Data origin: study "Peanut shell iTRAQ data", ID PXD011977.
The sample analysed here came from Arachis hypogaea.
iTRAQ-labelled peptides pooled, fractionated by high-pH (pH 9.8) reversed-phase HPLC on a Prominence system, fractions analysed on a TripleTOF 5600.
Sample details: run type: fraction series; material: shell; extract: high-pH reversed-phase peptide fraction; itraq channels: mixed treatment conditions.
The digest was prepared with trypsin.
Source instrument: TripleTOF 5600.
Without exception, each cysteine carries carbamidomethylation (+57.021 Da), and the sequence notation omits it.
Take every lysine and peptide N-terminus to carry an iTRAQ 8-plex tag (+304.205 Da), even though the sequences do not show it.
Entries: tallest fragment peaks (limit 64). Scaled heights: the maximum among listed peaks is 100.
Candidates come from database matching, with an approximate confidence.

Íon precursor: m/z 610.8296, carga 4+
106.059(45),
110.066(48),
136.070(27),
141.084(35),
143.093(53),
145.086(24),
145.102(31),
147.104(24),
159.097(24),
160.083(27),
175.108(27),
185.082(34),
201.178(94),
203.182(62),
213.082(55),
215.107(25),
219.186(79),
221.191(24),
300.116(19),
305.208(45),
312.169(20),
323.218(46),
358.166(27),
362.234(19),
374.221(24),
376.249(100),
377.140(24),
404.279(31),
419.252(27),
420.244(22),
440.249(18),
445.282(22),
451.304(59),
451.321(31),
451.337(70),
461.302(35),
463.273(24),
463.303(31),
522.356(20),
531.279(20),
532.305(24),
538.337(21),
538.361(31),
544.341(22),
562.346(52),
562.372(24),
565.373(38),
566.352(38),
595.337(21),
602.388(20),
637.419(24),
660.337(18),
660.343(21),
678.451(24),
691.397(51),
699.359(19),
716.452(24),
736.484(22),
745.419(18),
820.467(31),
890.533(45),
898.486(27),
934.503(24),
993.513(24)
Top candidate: ASVEENSNNVTTPDLNK
Probability correct: 90%
Modifications: only the fixed ones | Chemical formula: C88[13C]14H170N28[15N]2O38 | Monoisotopic mass: 2439.2703 Da | Bond coverage: 8 of 16 | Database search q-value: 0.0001 | Neutral mass: 2439.289 Da | Residues the ladder does not order: E5-T12, P13-D14
Fragment assignments: 376.249 is b1 | 445.282 is b2-H2O | 451.321 is y1 | 463.273 is b2 | 544.341 is b3-H2O | 562.346 is b3 | 565.373 is y2 | 678.451 is y3 | 691.397 is b4 | 890.533 is y5